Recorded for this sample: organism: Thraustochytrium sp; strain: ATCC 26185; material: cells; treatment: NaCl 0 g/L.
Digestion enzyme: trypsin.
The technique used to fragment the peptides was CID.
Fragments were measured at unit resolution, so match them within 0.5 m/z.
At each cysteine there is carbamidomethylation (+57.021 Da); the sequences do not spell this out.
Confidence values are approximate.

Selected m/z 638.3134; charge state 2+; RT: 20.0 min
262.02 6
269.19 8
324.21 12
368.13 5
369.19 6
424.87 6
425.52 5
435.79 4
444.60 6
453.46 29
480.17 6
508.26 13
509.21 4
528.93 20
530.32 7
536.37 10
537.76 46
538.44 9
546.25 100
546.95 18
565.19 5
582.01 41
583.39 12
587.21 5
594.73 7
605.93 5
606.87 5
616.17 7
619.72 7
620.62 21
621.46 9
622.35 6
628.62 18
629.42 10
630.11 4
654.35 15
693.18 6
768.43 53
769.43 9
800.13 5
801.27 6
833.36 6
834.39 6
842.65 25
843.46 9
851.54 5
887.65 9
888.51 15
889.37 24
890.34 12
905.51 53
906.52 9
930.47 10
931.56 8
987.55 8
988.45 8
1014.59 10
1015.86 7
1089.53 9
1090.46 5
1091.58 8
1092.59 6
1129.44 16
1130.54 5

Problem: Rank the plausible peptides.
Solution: LAWHNAGTYDK (confidence 0.99)

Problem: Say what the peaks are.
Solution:
- y8^2, 453.46
- b4 or y4-18, 508.26
- y9^2, 546.25
- y10^2, 582.01
- y5, 583.39
- b5, 622.35
- y6, 654.35
- y7, 768.43
- y7 isotope, 769.43
- b8-17, 834.39
- b8, 851.54
- y8-17, 888.51
- y8, 905.51
- y8 isotope, 906.52
- b9, 1014.59
- y9, 1091.58
- y9 isotope, 1092.59
- b10, 1129.44
- b10 isotope, 1130.54

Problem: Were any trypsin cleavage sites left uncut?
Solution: No site was missed.